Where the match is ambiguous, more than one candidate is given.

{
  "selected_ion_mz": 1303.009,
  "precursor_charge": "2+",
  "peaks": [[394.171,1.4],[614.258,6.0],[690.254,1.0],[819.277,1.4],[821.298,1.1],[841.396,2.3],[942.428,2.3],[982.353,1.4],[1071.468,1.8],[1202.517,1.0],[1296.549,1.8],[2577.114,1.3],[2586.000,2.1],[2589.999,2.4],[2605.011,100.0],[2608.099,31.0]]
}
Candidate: SEGQC(cam)QEYC(cam)NFMETQVGYC(cam)SK
Confidence in the match: good, 90%
Modified residues: carbamidomethylation on C5, carbamidomethylation on C9 and carbamidomethylation on C19
Molecular formula: C106H157N29O40S4
Monoisotopic mass: 2604.0025 Da
Bond coverage: 8 of 20
Protein: Sperm-associated antigen 11B (Spag11b, Q3UW43)
Neutral mass: 2604.003 Da
Stretches of unproven order: S1-Q6, E7-Y8, C9-F11, Q15-V16, G17-Y18, C19-K21
Ion assignments:
394.171 y3+
614.258 y5+
690.254 b6+
841.396 y7+
942.428 y8+
982.353 b8+
1071.468 y9+
1202.517 y10+
2605.011 parent+

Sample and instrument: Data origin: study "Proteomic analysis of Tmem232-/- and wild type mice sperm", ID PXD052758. The sample analysed here came from Mus musculus. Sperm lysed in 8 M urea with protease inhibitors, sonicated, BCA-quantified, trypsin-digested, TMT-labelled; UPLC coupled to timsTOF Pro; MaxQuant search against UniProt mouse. Sample conditions: material: sperm from caudal epididymis; time: 8 weeks old; multiplexed genotypes: Tmem232 knockout and wild type. For digestion, trypsin was used. Recorded on timsTOF Pro. Peaks come from MaxQuant's processed lists, in which most multiply charged fragments are given as 1+.